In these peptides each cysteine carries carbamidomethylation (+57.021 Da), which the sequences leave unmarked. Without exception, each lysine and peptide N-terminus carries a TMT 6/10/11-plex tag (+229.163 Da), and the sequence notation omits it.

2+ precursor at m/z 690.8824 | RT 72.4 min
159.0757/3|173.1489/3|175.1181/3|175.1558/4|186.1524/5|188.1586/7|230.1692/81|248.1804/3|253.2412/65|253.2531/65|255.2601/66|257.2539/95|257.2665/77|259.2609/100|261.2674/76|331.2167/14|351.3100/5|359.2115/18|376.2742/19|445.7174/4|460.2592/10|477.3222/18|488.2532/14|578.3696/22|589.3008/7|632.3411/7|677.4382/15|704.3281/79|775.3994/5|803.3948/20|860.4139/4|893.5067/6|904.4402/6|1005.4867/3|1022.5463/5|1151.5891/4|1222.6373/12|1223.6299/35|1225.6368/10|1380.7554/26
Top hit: EETDVTTK
How sure: firm
Chemical formula: C53[13C]8H103N11[15N]2O22
Monoisotopic mass: 1379.7550 Da
Mass error: -3.4 ppm
Intensity explained: 36%
Bond coverage: 7 of 7
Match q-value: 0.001
Protein match: NACHT domain-containing protein (MGAL_10B076997, A0A8B6C7Y2)
Residues: 1181-1188
Protein's organism: Mytilus galloprovincialis
What each peak is:
- 376.2742: y1
- 477.3222: y2
- 578.3696: y3
- 677.4382: y4
- 893.5067: y6
- 1022.5463: y7
- 359.2115: b1
- 488.2532: b2
- 589.3008: b3
- 704.3281: b4
- 803.3948: b5
- 904.4402: b6
- 1005.4867: b7
- 331.2167: a1
- 460.2592: a2
- 775.3994: a5
- 1380.7554: parent
- 230.1692: intact tag

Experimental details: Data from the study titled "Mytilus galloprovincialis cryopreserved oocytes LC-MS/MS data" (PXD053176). Organism: Mytilus galloprovincialis. Experimental condition: material: oocytes; multiplexed conditions: seawater control, DMSO 1.5 M, ethylene glycol 1.5 M, each cryoprotectant with flash freezing or monitored slow freezing; fraction: 1. Digestion: trypsin. Measurements were performed with LTQ Orbitrap Elite as the instrument.